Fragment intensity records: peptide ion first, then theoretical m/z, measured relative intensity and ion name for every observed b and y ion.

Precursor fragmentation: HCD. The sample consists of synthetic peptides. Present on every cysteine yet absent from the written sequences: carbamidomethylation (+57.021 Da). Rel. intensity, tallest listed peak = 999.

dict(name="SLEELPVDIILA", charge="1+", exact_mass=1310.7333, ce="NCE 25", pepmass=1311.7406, mz_array=np.array([459.209, 572.293, 740.455, 768.414, 883.441, 996.525, 1109.609, 1222.693]), intensity_array=np.array([171, 389, 539, 176, 384, 999, 853, 251]), ion=["b4", "b5", "y7", "b7", "b8", "b9", "b10", "b11"])

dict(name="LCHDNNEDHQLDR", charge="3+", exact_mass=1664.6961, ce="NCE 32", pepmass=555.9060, mz_array=np.array([175.119, 274.122, 290.146, 334.677, 377.650, 392.191, 403.230, 411.181, 442.172, 456.712, 499.685, 513.734, 526.208, 531.289, 568.215, 570.755, 628.269, 632.244, 640.251, 668.347, 688.786, 696.798, 746.299, 754.294, 776.813, 783.374, 883.336, 912.417, 998.363, 1026.460, 1135.422, 1140.503, 1255.530]), intensity_array=np.array([360, 194, 74, 312, 10, 152, 234, 78, 7, 22, 5, 66, 42, 408, 57, 162, 429, 39, 19, 302, 98, 999, 31, 37, 160, 117, 21, 50, 83, 35, 9, 85, 74]), ion=["y1", "b2", "y2", "y5^2", "b6^2", "y6^2", "y3", "b3", "b7^2", "y7^2", "b8^2", "y8^2", "b4", "y4", "b9^2", "y9^2", "y10^2", "b10^2", "b5", "y5", "b11^2", "y11^2", "b12^2", "b6", "y12^2", "y6", "b7", "y7", "b8", "y8", "b9", "y9", "y10"])

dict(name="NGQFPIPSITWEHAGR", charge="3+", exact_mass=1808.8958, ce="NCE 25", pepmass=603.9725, mz_array=np.array([172.072, 175.119, 300.130, 440.236, 447.199, 569.279, 577.291, 633.833, 682.359, 755.358, 755.894, 856.406, 1056.522, 1153.575]), intensity_array=np.array([56, 14, 399, 18, 179, 55, 999, 78, 690, 41, 557, 80, 17, 286]), ion=["b2", "y1", "b3", "y4", "b4", "y5", "y10^2", "y11^2", "y12^2", "y6", "y13^2", "y7", "y9", "y10"])

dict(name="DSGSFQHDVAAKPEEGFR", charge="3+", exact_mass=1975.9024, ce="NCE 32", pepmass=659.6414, mz_array=np.array([175.119, 203.066, 260.088, 347.120, 367.677, 379.209, 431.725, 502.762, 508.251, 552.296, 609.809, 637.294, 678.339, 734.347, 742.368, 759.306, 815.902, 859.418, 862.442, 874.333, 887.929, 933.479, 973.401, 1004.516, 1044.438, 1103.584, 1115.475, 1218.611]), intensity_array=np.array([40, 64, 14, 43, 315, 89, 73, 44, 103, 50, 29, 108, 176, 999, 53, 40, 71, 34, 65, 118, 83, 58, 92, 77, 117, 32, 135, 37]), ion=["y1", "b2", "b3", "b4", "y6^2", "y3", "y7^2", "y9^2", "y4", "y10^2", "y11^2", "y5", "y12^2", "y6", "y13^2", "b7", "y14^2", "y15^2", "y7", "b8", "y16^2", "y8", "b9", "y9", "b10", "y10", "b11", "y11"])

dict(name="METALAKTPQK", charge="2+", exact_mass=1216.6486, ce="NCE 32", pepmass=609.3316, mz_array=np.array([147.113, 261.090, 362.138, 372.224, 393.248, 428.766, 433.175, 473.272, 479.290, 543.811, 546.259, 601.367, 672.404, 785.488, 846.439, 856.525, 957.573, 1071.550, 1086.615]), intensity_array=np.array([400, 744, 449, 837, 140, 137, 155, 369, 530, 134, 115, 388, 999, 876, 258, 486, 755, 100, 98]), ion=["y1", "b2", "b3", "y3", "y7^2", "y8^2", "b4", "y4", "y9^2", "y10^2", "b5", "y5", "y6", "y7", "b8", "y8", "y9", "b10", "y10"])

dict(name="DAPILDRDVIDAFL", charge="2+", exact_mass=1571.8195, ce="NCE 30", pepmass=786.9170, mz_array=np.array([132.102, 187.071, 279.170, 284.124, 350.207, 397.208, 448.727, 465.234, 498.261, 510.292, 554.803, 578.318, 612.317, 625.319, 647.836, 693.885, 721.370, 729.404, 781.420, 896.447, 948.515, 995.516, 1063.542, 1108.600, 1176.626, 1223.627, 1289.710, 1294.664, 1386.763, 1441.732]), intensity_array=np.array([93, 196, 999, 225, 39, 134, 27, 17, 136, 88, 424, 15, 257, 12, 90, 7, 6, 4, 52, 128, 24, 299, 72, 411, 98, 466, 28, 737, 26, 53]), ion=["y1", "b2", "y2", "b3", "y3", "b4", "b8^2", "y4", "b9^2", "b5", "b10^2", "y5", "b11^2", "b6", "b12^2", "y12^2", "b13^2", "y13^2", "b7", "b8", "y8", "b9", "y9", "b10", "y10", "b11", "y11", "b12", "y12", "b13"])

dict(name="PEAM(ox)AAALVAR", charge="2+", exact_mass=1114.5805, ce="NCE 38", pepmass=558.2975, mz_array=np.array([175.119, 227.103, 246.156, 298.140, 345.224, 445.175, 458.309, 516.212, 529.346, 600.383, 671.420, 818.455, 889.492]), intensity_array=np.array([696, 999, 139, 481, 100, 147, 140, 58, 402, 445, 564, 122, 200]), ion=["y1", "b2", "y2", "b3", "y3", "b4", "y4", "b5", "y5", "y6", "y7", "y8", "y9"])